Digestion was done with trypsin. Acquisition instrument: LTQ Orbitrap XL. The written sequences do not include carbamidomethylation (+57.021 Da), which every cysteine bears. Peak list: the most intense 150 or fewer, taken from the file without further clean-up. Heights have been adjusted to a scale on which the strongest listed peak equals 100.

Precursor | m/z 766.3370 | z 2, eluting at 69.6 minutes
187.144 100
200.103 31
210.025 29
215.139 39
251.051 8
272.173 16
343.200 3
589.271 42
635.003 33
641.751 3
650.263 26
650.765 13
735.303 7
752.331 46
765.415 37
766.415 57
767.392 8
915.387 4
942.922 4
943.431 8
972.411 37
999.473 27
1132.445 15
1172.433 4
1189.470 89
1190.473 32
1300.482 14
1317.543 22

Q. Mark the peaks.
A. 589.271 -> y6 | 752.331 -> y7 +Y | 915.387 -> y8 +Y | 972.411 -> y9 +G | 1132.445 -> y10 +C | 1189.470 -> y11 +G | 1317.543 -> y12 +Q | 215.139 -> b2 +TL | 343.200 -> b3 +Q | 735.303 -> y7-NH3 | 1172.433 -> y11-NH3 | 1300.482 -> y12-NH3 | 650.263 -> y12-H2O++ | 187.144 -> a2 | 650.765 -> y12-H2O++ iso1 | 1190.473 -> y11 iso1

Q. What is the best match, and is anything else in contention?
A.
1. TLQGCGYYGGARDN, 90%

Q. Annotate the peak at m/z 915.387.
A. The peak at m/z 915.387 comes from y8, that is, the last 8 residues (YYGGARDN), charge 1+.